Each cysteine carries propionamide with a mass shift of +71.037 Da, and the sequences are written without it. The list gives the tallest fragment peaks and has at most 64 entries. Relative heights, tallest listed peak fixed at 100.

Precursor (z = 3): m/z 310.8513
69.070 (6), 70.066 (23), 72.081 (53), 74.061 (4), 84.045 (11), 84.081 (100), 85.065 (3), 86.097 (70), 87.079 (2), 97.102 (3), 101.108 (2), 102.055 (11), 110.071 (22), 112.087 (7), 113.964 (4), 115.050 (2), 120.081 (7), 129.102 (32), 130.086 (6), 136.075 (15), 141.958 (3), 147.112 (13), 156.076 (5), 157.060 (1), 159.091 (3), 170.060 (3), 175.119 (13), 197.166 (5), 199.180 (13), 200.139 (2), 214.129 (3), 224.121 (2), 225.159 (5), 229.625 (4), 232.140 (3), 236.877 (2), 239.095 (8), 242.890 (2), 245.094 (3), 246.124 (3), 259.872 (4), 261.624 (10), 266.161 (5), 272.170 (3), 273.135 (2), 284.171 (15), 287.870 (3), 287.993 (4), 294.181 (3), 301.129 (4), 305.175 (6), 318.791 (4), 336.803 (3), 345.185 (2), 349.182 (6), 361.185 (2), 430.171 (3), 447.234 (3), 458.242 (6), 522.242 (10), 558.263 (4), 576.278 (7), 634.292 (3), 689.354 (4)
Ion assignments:
147.112,y1 +K
74.061,y1^2+
284.171,y2 +H
447.234,y3 +Y
224.121,y3^2+
576.278,y4 +E
689.354,y5 +I
345.185,y5^2+
129.102,y1-18
130.086,y1-17
266.161,y2-18
558.263,y4-18
225.159,b2-17
101.108,a1
305.175,parent-17^3+
430.171,internal EYH
84.045,Imm-E-18
84.081,Imm-K-17
86.097,Imm-L/I
102.055,Imm-E
110.071,Imm-H
136.075,Imm-Y
Putative peptide: KLIEYHK (99%)
Modified residues: none
Intensity explained: 58%
Backbone bonds with an ion: 5 of 6
From protein: Glucosamine-6-phosphate deaminase 2 (GNPDA2, Q8TDQ7)
Precursor neutral mass: 929.532 Da
Order not fixed by the main ion series: K1-L2

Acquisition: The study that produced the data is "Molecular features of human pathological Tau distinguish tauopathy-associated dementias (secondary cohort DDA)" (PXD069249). The sample was taken from Homo sapiens. Sample details: material: brain tissue, Brodmann area 39; extract: sarkosyl-insoluble fraction; clinical group: progressive supranuclear palsy. Proteins were subjected to digestion with trypsin. Measured on Q Exactive HF (HCD).